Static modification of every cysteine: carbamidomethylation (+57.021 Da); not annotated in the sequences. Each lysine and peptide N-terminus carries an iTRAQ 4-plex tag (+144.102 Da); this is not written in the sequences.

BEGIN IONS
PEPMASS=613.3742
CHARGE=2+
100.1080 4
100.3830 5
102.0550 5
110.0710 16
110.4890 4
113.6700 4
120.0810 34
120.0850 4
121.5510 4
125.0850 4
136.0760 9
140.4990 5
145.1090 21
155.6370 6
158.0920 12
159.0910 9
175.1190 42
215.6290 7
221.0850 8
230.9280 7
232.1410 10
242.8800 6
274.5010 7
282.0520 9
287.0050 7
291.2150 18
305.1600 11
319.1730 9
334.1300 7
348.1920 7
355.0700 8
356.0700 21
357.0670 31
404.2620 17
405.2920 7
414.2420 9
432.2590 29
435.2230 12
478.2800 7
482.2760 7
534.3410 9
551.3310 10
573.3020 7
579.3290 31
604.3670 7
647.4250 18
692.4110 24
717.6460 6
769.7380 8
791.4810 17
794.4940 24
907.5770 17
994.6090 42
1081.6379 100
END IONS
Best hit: SSLFLVLFR
Posterior probability: 0.99
Next best: none
Formula: C57[13C]3H96N13[15N]O13
Explained intensity: 51%
Backbone bonds with an ion: 7 of 8
Order not fixed by the main ion series: L7-F8
Fragment assignments: 175.1190 [y1]; 534.3410 [y4]; 647.4250 [y5]; 794.4940 [y6]; 907.5770 [y7]; 994.6090 [y8]; 232.1410 [b1]; 319.1730 [b2]; 432.2590 [b3]; 579.3290 [b4]; 692.4110 [b5]; 791.4810 [b6]; 158.0920 [y1-NH3]; 305.1600 [y2-NH3]; 404.2620 [a3]; 551.3310 [a4]; 604.3670 [p-H2O²⁺]; 348.1920 [int SLF]; 120.0810 [immonium F]; 145.1090 [intact tag]

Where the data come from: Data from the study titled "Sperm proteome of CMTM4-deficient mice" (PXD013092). Sample from Mus musculus. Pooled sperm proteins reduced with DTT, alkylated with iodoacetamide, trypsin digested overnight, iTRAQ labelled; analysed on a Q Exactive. Conditions of this sample: material: sperm; itraq mix: Cmtm4 knockout and wild type. Proteins were cut into peptides with trypsin. Source instrument: Q Exactive.